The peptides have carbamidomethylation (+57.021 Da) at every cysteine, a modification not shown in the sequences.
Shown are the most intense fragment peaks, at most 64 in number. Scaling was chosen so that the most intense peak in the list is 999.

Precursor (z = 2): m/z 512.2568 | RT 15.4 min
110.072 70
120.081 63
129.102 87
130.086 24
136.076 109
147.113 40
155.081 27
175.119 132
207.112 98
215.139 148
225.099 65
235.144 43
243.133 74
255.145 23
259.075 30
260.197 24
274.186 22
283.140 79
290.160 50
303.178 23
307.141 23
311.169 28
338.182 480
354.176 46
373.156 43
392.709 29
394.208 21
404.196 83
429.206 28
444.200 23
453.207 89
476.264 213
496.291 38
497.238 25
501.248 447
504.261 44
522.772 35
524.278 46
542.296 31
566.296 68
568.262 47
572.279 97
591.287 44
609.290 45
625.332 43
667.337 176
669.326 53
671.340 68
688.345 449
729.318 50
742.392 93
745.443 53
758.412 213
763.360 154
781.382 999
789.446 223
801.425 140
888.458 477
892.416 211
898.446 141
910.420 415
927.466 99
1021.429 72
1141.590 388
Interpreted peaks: {"y1": 175.119, "y2": 338.182, "y3": 453.207, "y4": 566.296, "y5": 667.337, "y6": 781.382, "y7": 910.420, "b2": 243.133, "y7-H2O": 892.416, "a2": 215.139, "immonium Y": 136.076}
Best candidate: LENTLDYR [99%]
Modifications: none
Elemental formula: C44H70N12O16
Matched intensity: 37%
Backbone bonds with an ion: 7 of 7
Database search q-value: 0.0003
Protein match: Coatomer subunit beta' (CHLRE_02g118500v5, A8JGS8)
Location: 263-270
Protein's organism: Chlamydomonas reinhardtii
Measured neutral mass: 1022.499 Da
Order not fixed by the main ion series: none

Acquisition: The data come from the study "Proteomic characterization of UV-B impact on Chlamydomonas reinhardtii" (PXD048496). The specimen is from Chlamydomonas reinhardtii. Sample conditions: material: cells, membrane-enriched pellet; treatment: control (UV-B blocked); time: 16 h; medium: High Salt Medium. Peptides were generated by digestion with trypsin. Instrument | Q Exactive HF.